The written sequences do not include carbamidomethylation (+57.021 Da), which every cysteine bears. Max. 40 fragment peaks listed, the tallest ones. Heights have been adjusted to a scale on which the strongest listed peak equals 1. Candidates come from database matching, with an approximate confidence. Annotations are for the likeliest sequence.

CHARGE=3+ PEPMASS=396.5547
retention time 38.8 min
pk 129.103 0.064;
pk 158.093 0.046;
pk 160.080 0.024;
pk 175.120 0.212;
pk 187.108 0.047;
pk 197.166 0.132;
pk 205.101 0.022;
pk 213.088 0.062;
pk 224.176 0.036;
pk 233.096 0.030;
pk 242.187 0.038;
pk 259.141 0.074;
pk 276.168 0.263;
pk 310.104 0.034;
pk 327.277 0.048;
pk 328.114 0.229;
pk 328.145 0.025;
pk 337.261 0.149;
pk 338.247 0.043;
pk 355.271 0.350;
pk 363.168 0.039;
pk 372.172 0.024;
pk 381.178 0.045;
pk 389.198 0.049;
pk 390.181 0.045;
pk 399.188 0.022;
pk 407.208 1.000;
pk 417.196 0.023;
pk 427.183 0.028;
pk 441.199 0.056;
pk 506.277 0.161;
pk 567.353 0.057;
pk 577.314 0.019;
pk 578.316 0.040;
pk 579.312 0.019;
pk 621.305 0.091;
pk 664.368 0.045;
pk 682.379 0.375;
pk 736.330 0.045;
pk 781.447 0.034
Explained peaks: 175.120 y1 +R | 276.168 y2 +T | 407.208 y3 +M | 506.277 y4 +V | 621.305 y5 +D | 736.330 y6 +D | 417.196 y7²⁺ +P | 242.187 b2 +KL | 355.271 b3 +I | 567.353 b5 +PD | 682.379 b6 +D | 781.447 b7 +V | 158.093 y1-NH3 | 259.141 y2-NH3 | 389.198 y3-H2O | 390.181 y3-NH3 | 224.176 b2-H2O | 337.261 b3-H2O | 338.247 b3-NH3 | 664.368 b6-H2O | 327.277 a3 | 205.101 internal MT-CO | 213.088 internal PD | 233.096 internal MT | 328.114 internal PDD | 427.183 internal PDDV | 441.199 internal IPDD
Rank 1: KLIPDDVMTR
Estimated confidence: 0.99
Calculated mass: 1186.6380 Da
Error: +3.6 ppm
Share of listed intensity explained: 87%
Bonds covered: 8 of 9
Protein: GTP:AMP phosphotransferase AK3, mitochondrial (AK3, Q9UIJ7)
Location: 64-73
Taxon: Homo sapiens
Residues whose order the peaks leave open: K1-L2

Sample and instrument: The sample analysed here came from Homo sapiens. Fragmented by HCD.